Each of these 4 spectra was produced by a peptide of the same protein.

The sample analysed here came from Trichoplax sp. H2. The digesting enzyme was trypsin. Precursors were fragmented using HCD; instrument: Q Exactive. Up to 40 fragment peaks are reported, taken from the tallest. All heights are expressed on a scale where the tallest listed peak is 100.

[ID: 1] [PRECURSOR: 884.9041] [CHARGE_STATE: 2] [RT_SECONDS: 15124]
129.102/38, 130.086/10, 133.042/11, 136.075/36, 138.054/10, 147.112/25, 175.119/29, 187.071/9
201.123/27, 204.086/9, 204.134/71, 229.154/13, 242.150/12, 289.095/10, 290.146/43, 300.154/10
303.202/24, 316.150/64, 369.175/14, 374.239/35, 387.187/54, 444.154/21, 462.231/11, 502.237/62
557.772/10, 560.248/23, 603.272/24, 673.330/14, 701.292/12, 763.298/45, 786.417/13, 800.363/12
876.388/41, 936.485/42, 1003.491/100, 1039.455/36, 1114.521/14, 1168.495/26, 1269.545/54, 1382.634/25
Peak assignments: y1 (175.12), y2 (290.15), y5 (603.27), y6 (763.30), y7 (876.39), y8 (1039.46), y9 (1168.50), y10 (1269.55), y11 (1382.63), b3 (316.15), b4 (387.19), b4-H2O (369.18), internal DLA (300.15), Imm-C(cam) (133.04), Imm-Y (136.08)
Proposed sequence: SDLALTEYLC[+57.0215]TPDDR
How sure: very high, 98%
Other contenders: none

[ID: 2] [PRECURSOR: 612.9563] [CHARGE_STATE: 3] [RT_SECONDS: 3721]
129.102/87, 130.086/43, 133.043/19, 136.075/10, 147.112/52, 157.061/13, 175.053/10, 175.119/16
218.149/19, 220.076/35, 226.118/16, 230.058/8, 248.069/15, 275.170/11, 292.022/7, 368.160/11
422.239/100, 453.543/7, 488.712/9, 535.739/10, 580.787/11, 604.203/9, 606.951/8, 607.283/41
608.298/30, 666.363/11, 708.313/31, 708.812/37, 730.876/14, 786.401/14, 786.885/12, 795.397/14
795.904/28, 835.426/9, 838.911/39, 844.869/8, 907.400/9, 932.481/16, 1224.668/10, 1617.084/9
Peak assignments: y1 (147.11), y2 (218.15), y3 (275.17), y4 (422.24), y6 (608.30), y8 (835.43), y9 (932.48), y13++ (730.88), y14++ (795.40), y15++ (838.91), b2 (248.07), b12++ (708.31), y1-H2O (129.10), y1-NH3 (130.09), y14-NH3++ (786.89), b2-H2O (230.06), a1 (133.04), a2 (220.08), prec-H2O+++ (606.95), prec-NH3+++ (607.28), internal PQ (226.12), b12++ isotope (708.81)
Proposed sequence: C[+57.0215]SEEDRKPQVADFGAK
How sure: very high, 99%
Other contenders: none

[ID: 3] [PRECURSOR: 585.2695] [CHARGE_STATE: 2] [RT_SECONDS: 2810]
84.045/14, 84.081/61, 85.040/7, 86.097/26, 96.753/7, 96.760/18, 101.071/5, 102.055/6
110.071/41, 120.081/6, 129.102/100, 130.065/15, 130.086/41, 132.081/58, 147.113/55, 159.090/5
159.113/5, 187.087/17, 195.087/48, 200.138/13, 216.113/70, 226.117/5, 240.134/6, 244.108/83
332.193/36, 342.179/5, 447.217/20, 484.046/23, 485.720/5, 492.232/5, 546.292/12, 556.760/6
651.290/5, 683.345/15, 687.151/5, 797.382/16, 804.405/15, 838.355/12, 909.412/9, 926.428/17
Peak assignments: y1 (147.11), y3 (332.19), y4 (447.22), y5 (546.29), y6 (683.35), y6++ (342.18), y7 (797.38), y8 (926.43), y9++ (556.76), b2 (244.11), b7 (838.36), y1-H2O (129.10), y1-NH3 (130.09), y8-NH3 (909.41), a2 (216.11), Imm-E-H2O (84.05), Imm-K-NH3 (84.08), Imm-Q (101.07), Imm-E (102.06), Imm-H (110.07), Imm-W (159.09)
Proposed sequence: GWENHVDGQK
How sure: very high, 99%
Other contenders: none

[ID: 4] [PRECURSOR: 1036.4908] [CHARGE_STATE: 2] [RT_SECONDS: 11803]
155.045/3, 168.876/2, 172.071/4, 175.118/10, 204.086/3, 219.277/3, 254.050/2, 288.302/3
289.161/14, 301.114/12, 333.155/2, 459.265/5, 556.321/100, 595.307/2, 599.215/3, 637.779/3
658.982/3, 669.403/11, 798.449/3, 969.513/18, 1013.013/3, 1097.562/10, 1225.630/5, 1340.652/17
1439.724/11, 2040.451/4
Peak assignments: y1 (175.12), y2 (289.16), y4 (459.27), y5 (556.32), y6 (669.40), y7 (798.45), y9 (969.51), y10 (1097.56), y11 (1225.63), y12 (1340.65), y13 (1439.72), b2 (172.07), b3 (301.11), b2-NH3 (155.05), internal FGQ (333.16)
Proposed sequence: GNEFGQVDQQGNELPGLNR
How sure: very high, 99%
Other contenders: none

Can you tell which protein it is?
Dynein heavy chain, cytosolic (TRIADDRAFT_24890, B3RXD8, Trichoplax adhaerens).